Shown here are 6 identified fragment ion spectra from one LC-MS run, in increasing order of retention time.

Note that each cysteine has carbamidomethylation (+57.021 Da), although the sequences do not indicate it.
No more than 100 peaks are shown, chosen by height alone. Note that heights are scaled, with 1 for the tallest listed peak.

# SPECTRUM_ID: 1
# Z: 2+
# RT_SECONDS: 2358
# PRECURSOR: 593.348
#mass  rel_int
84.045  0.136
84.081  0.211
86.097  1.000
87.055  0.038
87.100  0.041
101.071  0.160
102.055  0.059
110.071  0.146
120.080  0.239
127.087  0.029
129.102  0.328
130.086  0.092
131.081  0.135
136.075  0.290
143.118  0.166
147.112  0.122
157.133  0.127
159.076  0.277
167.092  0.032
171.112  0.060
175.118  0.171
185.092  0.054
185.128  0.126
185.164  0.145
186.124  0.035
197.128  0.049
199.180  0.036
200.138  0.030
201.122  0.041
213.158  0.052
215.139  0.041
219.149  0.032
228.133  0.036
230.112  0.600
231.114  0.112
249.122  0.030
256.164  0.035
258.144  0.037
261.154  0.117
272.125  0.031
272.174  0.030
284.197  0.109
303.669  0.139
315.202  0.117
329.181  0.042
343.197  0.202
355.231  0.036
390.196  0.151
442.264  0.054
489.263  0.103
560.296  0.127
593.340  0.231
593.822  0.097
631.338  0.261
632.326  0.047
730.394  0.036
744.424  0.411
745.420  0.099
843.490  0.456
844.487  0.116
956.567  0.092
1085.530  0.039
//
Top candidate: SAAIVLAAVEGGK (99%)
Matched intensity: 76%; Cleavages seen: 10 of 12; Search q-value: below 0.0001; Measured neutral mass: 1184.681 Da
Fragment matches: 86.097 immonium L/I; 230.112 b3; 843.490 y9; 744.424 y8; 129.102 y1-H2O; 159.076 b2; 631.338 y7; 593.340 parent++; 84.081 immonium K-NH3; 343.197 b4; 143.118 int AV-CO; 390.196 y4; 185.164 int IV-CO; 84.045 immonium E-H2O; 131.081 a2; 157.133 int AI-CO; 560.296 y6; 185.128 int AI; 147.112 y1; 315.202 a4; 261.154 y3; 844.487 y9 13C; 231.114 b3 13C; 284.197 int AIV; 489.263 y5; 956.567 y10; 130.086 y1-NH3; 171.112 int AV; 102.055 immonium E; 442.264 b5; 213.158 int IV; 87.100 immonium L/I 13C; 355.231 int AAIV; 186.124 y2-H2O; 256.164 int AAI

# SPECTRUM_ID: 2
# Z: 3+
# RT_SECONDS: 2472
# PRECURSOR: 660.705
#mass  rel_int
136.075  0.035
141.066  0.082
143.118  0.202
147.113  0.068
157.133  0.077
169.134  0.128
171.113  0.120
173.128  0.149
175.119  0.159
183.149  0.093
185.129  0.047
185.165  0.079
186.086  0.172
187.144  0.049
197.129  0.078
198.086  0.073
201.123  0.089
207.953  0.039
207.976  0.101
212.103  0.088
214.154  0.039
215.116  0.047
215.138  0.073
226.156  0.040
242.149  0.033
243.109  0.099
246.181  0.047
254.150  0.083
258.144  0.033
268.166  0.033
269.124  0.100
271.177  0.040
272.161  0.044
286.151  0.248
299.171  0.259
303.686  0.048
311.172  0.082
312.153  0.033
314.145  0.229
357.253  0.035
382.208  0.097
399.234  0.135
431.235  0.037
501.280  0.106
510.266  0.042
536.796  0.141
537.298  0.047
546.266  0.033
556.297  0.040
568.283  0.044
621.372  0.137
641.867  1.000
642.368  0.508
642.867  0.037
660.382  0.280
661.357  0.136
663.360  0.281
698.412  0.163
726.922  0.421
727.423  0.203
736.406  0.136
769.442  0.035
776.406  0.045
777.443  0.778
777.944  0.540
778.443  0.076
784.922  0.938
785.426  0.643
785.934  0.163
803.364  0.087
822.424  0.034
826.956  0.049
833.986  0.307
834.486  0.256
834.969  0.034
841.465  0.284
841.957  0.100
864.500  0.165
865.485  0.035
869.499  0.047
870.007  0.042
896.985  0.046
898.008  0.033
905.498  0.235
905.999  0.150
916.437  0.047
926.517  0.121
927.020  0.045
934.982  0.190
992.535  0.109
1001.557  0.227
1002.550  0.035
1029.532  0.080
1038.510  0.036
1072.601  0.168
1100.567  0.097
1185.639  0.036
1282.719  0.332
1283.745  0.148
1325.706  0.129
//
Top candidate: GAGGALTGLPIAHKDVFVTR (99%)
Matched intensity: 58%; Cleavages seen: 14 of 19; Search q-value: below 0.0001; Measured neutral mass: 1979.093 Da
Fragment matches: 641.867 y11++; 777.443 y14++; 777.944 y14++ 13C; 642.368 y11++ 13C; 726.922 y13++; 1282.719 y11; 833.986 y15++; 299.171 int GGAL; 834.486 y15++ 13C; 286.151 a5; 314.145 b5; 1001.557 y8; 727.423 y13++ 13C; 143.118 int GL-CO; 186.086 b3; 1072.601 y9; 864.500 y7; 698.412 y12++; 175.119 y1; 173.128 int VT-CO; 536.796 y9++; 621.372 y5; 736.406 y6; 926.517 y18++; 171.113 int GL; 501.280 y8++; 243.109 b4; 201.123 int VT; 254.150 int LTG-H2O; 197.129 int LT-H2O; 157.133 int AL-CO; 778.443 y14++ 13C2; 215.138 int LT; 187.144 int LT-CO; 537.298 y9++ 13C; 185.129 int AL; 869.499 y16++; 215.116 a4; 927.020 y18++ 13C; 272.161 int LTG; 870.007 y16++ 13C; 510.266 b7-H2O; 642.867 y11++ 13C2; 268.166 int GLP; 898.008 y17++; 242.149 int GAL

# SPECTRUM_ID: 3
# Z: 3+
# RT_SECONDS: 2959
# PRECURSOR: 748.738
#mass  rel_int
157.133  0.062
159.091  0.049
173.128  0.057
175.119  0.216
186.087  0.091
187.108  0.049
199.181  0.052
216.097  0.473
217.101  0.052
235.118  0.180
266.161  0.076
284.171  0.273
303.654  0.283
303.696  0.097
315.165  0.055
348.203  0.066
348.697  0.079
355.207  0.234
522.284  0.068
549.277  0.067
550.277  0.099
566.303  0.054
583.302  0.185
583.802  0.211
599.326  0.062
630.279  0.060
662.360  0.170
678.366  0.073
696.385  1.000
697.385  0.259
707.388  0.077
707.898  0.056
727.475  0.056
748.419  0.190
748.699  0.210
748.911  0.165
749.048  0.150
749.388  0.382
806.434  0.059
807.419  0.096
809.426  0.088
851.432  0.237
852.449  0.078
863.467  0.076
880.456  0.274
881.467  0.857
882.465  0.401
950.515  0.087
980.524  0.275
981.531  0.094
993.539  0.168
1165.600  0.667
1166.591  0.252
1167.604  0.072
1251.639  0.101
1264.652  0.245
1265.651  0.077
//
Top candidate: TNVPHIFAIGDVVGQPMLAHK (99%)
Matched intensity: 69%; Cleavages seen: 14 of 20; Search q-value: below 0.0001; Measured neutral mass: 2243.192 Da
Fragment matches: 696.385 y6; 881.467 y8; 1165.600 b11; 216.097 b2; 882.465 y8 13C; 980.524 y9; 880.456 b8; 284.171 y2; 697.385 y6 13C; 1264.652 b12; 355.207 y3; 583.802 b11++ 13C; 583.302 b11++; 235.118 int PH; 662.360 b6; 993.539 b9; 1251.639 y12; 550.277 int PMLAH; 807.419 y7-NH3; 981.531 y9 13C; 186.087 int GQ; 809.426 b7; 348.697 y6++; 1265.651 b12 13C; 266.161 y2-H2O; 549.277 b5; 348.203 int PHI; 599.326 y5; 315.165 b3; 566.303 int PHIFA; 217.101 b2 13C

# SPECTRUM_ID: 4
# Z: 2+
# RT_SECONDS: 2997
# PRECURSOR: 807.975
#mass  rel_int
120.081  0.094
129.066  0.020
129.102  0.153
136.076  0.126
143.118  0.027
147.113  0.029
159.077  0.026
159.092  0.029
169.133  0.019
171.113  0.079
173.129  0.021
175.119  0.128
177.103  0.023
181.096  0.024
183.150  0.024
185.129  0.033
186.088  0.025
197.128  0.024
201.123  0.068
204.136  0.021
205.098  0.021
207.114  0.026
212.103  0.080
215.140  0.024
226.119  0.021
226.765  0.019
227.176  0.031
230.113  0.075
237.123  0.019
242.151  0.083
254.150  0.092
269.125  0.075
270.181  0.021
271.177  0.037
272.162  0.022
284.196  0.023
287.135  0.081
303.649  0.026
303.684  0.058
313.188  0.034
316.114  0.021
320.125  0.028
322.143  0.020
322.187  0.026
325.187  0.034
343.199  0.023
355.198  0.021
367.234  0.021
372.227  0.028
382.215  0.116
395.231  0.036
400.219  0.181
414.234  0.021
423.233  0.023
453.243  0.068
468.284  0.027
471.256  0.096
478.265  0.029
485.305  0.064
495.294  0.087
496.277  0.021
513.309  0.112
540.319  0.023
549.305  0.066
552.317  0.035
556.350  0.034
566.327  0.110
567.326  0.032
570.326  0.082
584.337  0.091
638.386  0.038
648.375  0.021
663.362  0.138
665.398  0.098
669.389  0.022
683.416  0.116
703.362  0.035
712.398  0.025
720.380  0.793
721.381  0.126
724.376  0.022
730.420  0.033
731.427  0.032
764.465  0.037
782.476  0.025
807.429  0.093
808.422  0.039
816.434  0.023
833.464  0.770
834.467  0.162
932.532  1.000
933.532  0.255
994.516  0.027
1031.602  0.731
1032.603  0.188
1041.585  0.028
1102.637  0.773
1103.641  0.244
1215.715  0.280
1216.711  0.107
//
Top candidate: LGTQLAVVIGGGNIFR (99%)
Matched intensity: 79%; Cleavages seen: 11 of 15; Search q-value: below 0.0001; Measured neutral mass: 1613.935 Da
Fragment matches: 932.532 y9; 720.380 y7; 1102.637 y11; 833.464 y8; 1031.602 y10; 1215.715 y12; 933.532 y9 13C; 1103.641 y11 13C; 1032.603 y10 13C; 400.219 b4; 834.467 y8 13C; 663.362 y6; 175.119 y1; 721.381 y7 13C; 683.416 b7; 513.309 b5; 566.327 b6-H2O; 1216.711 y12 13C; 665.398 b7-H2O; 120.081 immonium F; 254.150 b3-H2O; 584.337 b6; 495.294 b5-H2O; 242.151 int QL; 287.135 int GTQ; 212.103 int TQ-H2O; 171.113 b2; 269.125 int GTQ-H2O; 230.113 int TQ; 485.305 a5; 764.465 b8-H2O; 313.188 int QLA; 556.350 a6; 325.187 int TQL-H2O; 185.129 int LA; 567.326 b6-H2O 13C; 372.227 a4; 143.118 a2; 322.187 y2; 159.077 int GT; 782.476 b8; 343.199 int TQL; 816.434 y8-NH3; 284.196 int LAV; 272.162 b3; 270.181 int AVV; 414.234 int TQLA; 496.277 b5-NH3

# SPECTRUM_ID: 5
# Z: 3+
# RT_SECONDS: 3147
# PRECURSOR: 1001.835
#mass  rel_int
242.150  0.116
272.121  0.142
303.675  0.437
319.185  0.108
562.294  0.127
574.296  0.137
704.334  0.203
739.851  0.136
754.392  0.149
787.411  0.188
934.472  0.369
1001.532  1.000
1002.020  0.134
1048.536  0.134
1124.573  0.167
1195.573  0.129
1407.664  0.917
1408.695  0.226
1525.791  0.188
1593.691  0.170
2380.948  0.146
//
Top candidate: QLLAERPDAFIGVDAPDFNFNVEQAAR (90%)
Matched intensity: 58%; Cleavages seen: 8 of 26; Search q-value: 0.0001; Measured neutral mass: 3002.483 Da
Fragment matches: 1407.664 y12; 934.472 y8; 704.334 y12++; 787.411 y7; 1525.791 b14; 1124.573 b10-NH3; 754.392 b14-H2O++; 272.121 int GVD; 574.296 y5; 739.851 y13++; 1048.536 y9; 1195.573 y10; 562.294 b10-H2O++; 242.150 b2

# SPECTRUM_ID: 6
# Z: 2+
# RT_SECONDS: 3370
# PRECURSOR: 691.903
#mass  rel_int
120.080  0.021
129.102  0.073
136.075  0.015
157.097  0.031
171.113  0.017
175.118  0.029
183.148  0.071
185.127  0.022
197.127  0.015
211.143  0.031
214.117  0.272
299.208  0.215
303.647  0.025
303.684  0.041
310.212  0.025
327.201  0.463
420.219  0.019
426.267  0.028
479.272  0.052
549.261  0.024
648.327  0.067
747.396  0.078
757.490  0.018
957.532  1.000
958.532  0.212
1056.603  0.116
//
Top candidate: VGGLVDIDGIVAVR (90%)
Matched intensity: 84%; Cleavages seen: 5 of 13; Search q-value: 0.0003; Measured neutral mass: 1381.791 Da
Fragment matches: 957.532 y9; 327.201 b4; 214.117 b3; 299.208 a4; 958.532 y9 13C; 1056.603 y10; 129.102 a2; 479.272 y9++; 157.097 b2; 175.118 y1; 426.267 b5; 171.113 int GL

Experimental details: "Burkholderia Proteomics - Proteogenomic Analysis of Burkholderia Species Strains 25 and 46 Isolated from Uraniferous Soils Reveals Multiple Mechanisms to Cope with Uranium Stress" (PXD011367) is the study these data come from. The sample was taken from Burkholderia sp. H5.7(2011). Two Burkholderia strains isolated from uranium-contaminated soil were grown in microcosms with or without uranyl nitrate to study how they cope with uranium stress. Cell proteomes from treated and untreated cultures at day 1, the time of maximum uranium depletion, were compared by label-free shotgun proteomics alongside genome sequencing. Conditions of this sample: strain: SRS-46; genome: SAMN08567954; material: cells; treatment: uranyl nitrate; dose: 1000 µM uranium; time: 1 day; medium: 4 M medium with 0.04% yeast extract. Digested with trypsin. Spectra were acquired on Q Exactive.